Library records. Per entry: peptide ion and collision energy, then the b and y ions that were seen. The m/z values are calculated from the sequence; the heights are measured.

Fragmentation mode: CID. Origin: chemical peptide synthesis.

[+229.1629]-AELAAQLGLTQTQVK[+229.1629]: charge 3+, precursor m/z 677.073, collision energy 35
376.28 | 100 y1
475.34 | 83 y2
704.45 | 63 y4
603.40 | 47 y3
813.47 | 23 b6
1096.66 | 18 b9
832.51 | 15 y5
926.55 | 15 b7
983.57 | 12 b8
614.37 | 10 b4
933.56 | 10 y6
543.33 | 8 b3
1197.70 | 8 b10
685.41 | 5 b5
416.76 | 3 y5^2
467.28 | 3 y6^2

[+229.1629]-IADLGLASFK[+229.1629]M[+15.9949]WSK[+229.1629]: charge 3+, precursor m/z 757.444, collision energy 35
529.32 | 100 b3
737.96 | 75 b10^2
871.51 | 75 y11^2
729.91 | 50 y8^2
964.54 | 25 y13^2

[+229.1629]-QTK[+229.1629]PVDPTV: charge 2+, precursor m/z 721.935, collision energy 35
564.34 | 100 b6^2
506.83 | 2 b5^2
663.40 | 2 b8^2
816.53 | 2 b3
1127.68 | 2 b6
492.80 | 1 y7^2
627.33 | 1 y6

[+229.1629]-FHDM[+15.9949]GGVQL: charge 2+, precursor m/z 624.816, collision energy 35
559.27 | 100 b8^2
495.24 | 70 b7^2
989.47 | 59 b7
445.71 | 37 b6^2
629.32 | 14 b3
514.30 | 11 b2
260.16 | 10 y2
776.36 | 9 b4
890.40 | 9 b6
417.19 | 4 b5^2
833.38 | 4 b5
735.33 | 3 y7
359.23 | 2 y3
377.24 | 2 b1
436.70 | 2 y8^2
473.27 | 2 y5
872.39 | 2 y8

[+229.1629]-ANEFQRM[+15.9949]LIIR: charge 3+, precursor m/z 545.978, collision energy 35
514.37 | 100 y4
674.87 | 82 b9^2
731.41 | 54 b10^2
488.26 | 36 b6^2
415.25 | 29 b2
618.32 | 27 b8^2
175.12 | 22 y1
691.36 | 20 b4
401.29 | 14 y3
473.29 | 14 y7^2
661.41 | 14 y5
288.20 | 9 y2
301.21 | 9 b1
561.78 | 9 b7^2
819.42 | 7 b5
668.36 | 4 y10^2
409.26 | 3 y6^2
611.34 | 3 y9^2

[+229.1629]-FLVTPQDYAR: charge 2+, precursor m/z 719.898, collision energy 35
409.22 | 100 y3
1030.58 | 97 b7
690.44 | 81 b4
589.39 | 70 b3
490.32 | 56 b2
1062.56 | 55 y9
850.41 | 54 y7
949.47 | 51 y8
377.24 | 45 b1
749.36 | 44 y6
1264.68 | 13 b9
915.55 | 9 b6
1193.64 | 8 b8
524.25 | 4 y4
246.16 | 2 y2
375.18 | 1 y6^2
652.30 | 1 y5